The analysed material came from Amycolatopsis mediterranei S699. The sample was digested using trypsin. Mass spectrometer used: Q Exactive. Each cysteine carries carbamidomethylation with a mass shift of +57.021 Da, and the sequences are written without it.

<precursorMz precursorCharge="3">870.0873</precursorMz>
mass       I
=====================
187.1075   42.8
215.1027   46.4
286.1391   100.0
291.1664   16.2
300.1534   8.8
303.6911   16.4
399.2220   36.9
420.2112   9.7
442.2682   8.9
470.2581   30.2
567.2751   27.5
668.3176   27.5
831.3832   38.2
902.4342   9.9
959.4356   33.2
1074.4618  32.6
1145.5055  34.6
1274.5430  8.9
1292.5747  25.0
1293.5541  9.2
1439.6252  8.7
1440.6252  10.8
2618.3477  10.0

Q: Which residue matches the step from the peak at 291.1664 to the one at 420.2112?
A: The distance between the peaks is 129.0448, which fits the residue mass of glutamate (E), 129.0426.

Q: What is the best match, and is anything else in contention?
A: DVALALDVAATEFFADGAYTFEGSK, very strong, 99%

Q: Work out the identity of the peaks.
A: a2 = 187.11, b2 = 215.10, b3 = 286.14, y3 = 291.17, int(ALD) = 300.15, b4 = 399.22, y4 = 420.21, b5 = 470.26, y5 = 567.28, y6 = 668.32, y7 = 831.38, y8 = 902.43, y9 = 959.44, y10 = 1074.46, y11 = 1145.51, y12 = 1292.57, y13 = 1439.63, y13 13C = 1440.63

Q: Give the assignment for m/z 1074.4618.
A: m/z 1074.4618 is identified as y10, representing the last 10 residues (DGAYTFEGSK), charge 1+.

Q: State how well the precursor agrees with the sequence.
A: theoretical_mz=870.0866; error=+0.8 ppm.